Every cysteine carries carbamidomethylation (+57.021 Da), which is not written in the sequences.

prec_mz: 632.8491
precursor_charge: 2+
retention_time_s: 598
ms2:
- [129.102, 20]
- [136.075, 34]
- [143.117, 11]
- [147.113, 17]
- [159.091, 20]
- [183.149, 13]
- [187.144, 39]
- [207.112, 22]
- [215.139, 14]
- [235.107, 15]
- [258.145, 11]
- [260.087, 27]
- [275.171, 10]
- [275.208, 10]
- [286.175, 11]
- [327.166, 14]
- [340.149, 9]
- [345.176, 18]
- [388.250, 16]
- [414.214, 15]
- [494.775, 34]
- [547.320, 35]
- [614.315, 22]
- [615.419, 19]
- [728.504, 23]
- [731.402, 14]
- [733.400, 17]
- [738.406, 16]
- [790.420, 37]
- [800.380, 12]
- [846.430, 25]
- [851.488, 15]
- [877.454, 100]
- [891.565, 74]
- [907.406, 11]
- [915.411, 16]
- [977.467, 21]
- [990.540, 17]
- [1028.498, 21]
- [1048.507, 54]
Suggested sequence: IYHISLEYVK
Reliability: good
PTMs: none; Elemental formula: C61H93N13O16; Cleavages seen: 4 of 9; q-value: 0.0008; Order not fixed by the main ion series: I1-Y2, S5-V9
Matched peaks: {"147.11": "y1", "738.41": "y6", "851.49": "y7", "494.78": "y8++", "414.21": "b3", "129.10": "y1-H2O", "136.08": "imm. Y"}

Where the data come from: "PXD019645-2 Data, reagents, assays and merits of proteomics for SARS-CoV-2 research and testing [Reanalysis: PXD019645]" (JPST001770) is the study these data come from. Proteins were digested with trypsin. The instrument used was Orbitrap Fusion Lumos.